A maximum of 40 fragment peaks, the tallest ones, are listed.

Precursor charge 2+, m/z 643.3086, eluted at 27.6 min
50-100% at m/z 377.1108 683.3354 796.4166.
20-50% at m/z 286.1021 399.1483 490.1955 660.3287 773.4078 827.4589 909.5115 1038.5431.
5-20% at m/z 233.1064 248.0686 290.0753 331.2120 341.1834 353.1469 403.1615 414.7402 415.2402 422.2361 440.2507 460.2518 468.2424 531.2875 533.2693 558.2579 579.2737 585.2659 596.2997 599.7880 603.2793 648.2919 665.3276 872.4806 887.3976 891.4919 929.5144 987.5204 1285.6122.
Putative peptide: SC(+57.02)ELLSQSYAK
Confidence: 0.99
Chemical formula: C54H88N14O20S; Calculated mass: 1284.6020 Da; Precursor error: +0.5 ppm; Matched intensity: 60%; Cleavages seen: 7 of 10; From protein: UDP-N-acetylglucosamine 4-epimerase (CCNA_02463, A0A0H3CC61); Measured neutral mass: 1284.603 Da; Order not fixed by the main ion series: S8-K11
Peak assignments: b2 = 248.07; b3 = 377.11; int C(+57.02)EL = 403.16; y4 = 468.24; b4 = 490.20; y5-NH3 = 579.27; b5-H2O = 585.27; y5 = 596.30; y10++ = 599.79; b5 = 603.28; y6-H2O = 665.33; y6 = 683.34; y7 = 796.42; b8-H2O = 887.40; y8-H2O = 891.49; y8 = 909.51; y9 = 1038.54; prec = 1285.61

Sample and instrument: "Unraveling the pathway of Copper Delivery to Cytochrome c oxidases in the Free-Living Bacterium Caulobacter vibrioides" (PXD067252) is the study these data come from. Species: Caulobacter vibrioides NA1000. Experimental condition: strain: NA1000; material: whole cells. Protease for the digest: trypsin. The mass spectrometer was timsTOF Pro.